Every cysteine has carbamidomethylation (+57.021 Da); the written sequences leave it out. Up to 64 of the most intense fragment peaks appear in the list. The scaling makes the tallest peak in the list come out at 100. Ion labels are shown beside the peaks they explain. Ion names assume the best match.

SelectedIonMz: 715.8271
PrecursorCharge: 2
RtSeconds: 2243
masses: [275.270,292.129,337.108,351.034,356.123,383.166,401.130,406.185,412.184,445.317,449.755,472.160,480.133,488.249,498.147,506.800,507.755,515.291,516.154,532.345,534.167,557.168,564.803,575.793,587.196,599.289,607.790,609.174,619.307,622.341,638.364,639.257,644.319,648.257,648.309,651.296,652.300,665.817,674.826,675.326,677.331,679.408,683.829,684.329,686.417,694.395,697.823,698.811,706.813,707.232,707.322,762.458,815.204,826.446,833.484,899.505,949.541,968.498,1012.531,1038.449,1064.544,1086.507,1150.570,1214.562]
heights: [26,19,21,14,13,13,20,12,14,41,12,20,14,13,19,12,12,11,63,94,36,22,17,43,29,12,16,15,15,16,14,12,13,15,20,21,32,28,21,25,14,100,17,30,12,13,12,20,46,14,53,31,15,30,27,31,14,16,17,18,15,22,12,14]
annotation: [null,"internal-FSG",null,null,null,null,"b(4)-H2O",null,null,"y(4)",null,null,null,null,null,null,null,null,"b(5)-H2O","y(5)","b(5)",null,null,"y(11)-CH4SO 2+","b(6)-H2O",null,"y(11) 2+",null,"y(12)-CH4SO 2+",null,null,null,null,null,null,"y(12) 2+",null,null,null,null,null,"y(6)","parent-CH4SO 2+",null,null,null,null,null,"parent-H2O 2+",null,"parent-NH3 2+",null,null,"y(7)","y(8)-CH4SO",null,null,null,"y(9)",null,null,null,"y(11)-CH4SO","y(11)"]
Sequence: ESSDDAM(+15.99)FSGLKK
Estimated confidence: 0.99
Not ruled out: n/a
Formula: C59H95N15O24S; Cleavages seen: 8 of 12; Source protein: Uncharacterized protein C458.02c (SPAC458.02c, Q9P3W6); Residues: 340-352; Neutral mass: 1429.640 Da; Order not shown by the fragments: S3-D4, G10-K13

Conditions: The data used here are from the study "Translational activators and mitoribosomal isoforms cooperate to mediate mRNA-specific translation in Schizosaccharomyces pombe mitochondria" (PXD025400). The sample was taken from Schizosaccharomyces pombe 927. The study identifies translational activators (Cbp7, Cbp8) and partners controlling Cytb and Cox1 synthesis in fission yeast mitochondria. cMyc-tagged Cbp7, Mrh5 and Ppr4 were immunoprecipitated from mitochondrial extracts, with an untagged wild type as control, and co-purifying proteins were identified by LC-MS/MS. Sample conditions: material: mitochondria; extract: anti-cMyc immunoprecipitate. The proteins had been digested by trypsin. Analysis was carried out on timsTOF Pro.